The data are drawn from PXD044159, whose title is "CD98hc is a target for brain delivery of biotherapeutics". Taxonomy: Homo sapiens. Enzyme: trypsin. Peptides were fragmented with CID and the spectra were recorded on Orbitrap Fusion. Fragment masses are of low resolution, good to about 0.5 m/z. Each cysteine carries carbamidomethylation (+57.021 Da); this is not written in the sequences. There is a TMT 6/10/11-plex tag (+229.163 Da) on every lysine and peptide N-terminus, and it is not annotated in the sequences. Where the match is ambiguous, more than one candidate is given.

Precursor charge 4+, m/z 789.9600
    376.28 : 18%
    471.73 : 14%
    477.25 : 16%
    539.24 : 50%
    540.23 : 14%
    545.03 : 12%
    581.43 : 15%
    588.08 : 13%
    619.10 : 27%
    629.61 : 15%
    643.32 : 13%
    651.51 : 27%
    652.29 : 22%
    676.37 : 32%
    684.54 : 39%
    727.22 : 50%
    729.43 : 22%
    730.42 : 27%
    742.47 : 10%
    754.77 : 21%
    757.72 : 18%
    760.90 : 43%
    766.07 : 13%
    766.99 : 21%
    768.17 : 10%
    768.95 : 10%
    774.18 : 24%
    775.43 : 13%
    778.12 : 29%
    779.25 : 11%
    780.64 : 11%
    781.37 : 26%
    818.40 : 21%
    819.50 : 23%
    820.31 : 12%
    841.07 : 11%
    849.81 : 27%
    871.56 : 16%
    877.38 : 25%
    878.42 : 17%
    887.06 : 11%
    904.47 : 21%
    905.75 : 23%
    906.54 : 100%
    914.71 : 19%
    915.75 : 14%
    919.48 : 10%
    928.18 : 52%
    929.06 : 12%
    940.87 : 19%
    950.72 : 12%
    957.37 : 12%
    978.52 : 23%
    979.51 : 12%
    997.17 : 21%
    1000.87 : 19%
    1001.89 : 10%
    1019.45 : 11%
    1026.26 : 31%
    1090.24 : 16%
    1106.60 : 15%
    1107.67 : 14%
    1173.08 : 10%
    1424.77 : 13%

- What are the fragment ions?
  m/z 643.32: y5
m/z 730.42: y6 +S
m/z 877.38: y7 +F
m/z 978.52: y8 +T
m/z 1106.60: y9 +Q
m/z 950.72: y16(2+)
m/z 1173.08: y20(2+)
m/z 471.73: b4(2+)
m/z 629.61: b7(2+) +GEE
m/z 871.56: b11(2+)
m/z 928.18: b12(2+) +I
m/z 1026.26: b14(2+) +PV
m/z 684.54: b14(3+)
m/z 1090.24: b15(2+) +Q
m/z 727.22: b15(3+)
m/z 760.90: b16(3+) +T
m/z 914.71: b20(3+) or a4
m/z 878.42: y7 iso1
m/z 979.51: y8 iso1

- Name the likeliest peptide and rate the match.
  KLLEGEENRITIPVQTFSNLQIR
Estimated confidence: near certain, 99%